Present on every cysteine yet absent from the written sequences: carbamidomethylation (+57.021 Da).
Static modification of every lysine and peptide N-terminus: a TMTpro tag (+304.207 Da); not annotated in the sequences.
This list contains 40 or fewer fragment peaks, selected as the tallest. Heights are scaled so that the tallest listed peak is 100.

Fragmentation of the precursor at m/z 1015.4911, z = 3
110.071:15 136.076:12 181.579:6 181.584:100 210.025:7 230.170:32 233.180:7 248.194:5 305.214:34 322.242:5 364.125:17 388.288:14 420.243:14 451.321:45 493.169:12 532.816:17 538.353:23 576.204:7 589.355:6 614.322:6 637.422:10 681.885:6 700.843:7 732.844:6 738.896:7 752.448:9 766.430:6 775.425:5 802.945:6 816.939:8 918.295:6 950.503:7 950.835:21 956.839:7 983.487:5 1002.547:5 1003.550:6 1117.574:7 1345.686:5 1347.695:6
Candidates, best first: {"DEKT(ph)IS(ph)DDGVVDSYDVSK": "99%"}
Bonds covered: 7 of 17
Taxon: Plasmodium falciparum
Measured neutral mass: 3043.451 Da
Stretches of unproven order: E2-V11, S13-Y14
Marked peaks: 451.321 (y1), 305.214 (tag ion), 538.353 (y2), 532.816 (b4-H3PO4++), 420.243 (b1), 136.076 (Y immonium), 637.422 (y3), 752.448 (y4), 1117.574 (y7), 589.355 (b5-H3PO4++), 1003.550 (y6 M+1), 1002.547 (y6)

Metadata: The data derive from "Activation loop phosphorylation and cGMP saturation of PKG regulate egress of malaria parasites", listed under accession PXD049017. The analysed material came from Plasmodium falciparum 3D7. The protease here was trypsin. Fragmentation was carried out by HCD, with Orbitrap Eclipse as the instrument.